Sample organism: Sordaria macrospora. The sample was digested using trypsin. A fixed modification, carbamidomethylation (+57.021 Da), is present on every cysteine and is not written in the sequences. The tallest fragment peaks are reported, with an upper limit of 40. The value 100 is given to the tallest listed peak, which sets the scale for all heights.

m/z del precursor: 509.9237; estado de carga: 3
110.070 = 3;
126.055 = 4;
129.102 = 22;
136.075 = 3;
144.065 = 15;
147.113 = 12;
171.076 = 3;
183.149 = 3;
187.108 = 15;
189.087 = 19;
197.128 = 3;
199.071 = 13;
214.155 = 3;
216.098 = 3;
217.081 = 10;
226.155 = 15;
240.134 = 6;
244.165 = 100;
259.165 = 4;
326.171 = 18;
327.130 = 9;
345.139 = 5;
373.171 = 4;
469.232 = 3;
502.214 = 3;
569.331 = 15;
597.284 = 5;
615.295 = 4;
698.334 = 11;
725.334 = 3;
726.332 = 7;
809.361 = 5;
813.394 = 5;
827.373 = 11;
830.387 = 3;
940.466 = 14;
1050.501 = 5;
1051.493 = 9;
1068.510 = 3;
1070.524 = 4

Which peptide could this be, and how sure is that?
DTQIEKDEPLDPK
Reliability: firm, 99%

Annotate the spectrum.
147.113 y1 | 244.165 y2 | 569.331 y5 | 813.394 y7 | 1070.524 y9 | 217.081 b2 | 345.139 b3 | 830.387 b7 | 129.102 y1-18 | 226.155 y2-18 | 199.071 b2-18 | 327.130 b3-18 | 698.334 b6-17 | 189.087 a2 | 326.171 internal PLD | 373.171 internal EKD | 502.214 internal EKDE

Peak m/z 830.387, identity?
Ion b7 is the peak at m/z 830.387: the first 7 residues (DTQIEKD), charge 1+.

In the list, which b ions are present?
b2, b3 and b7.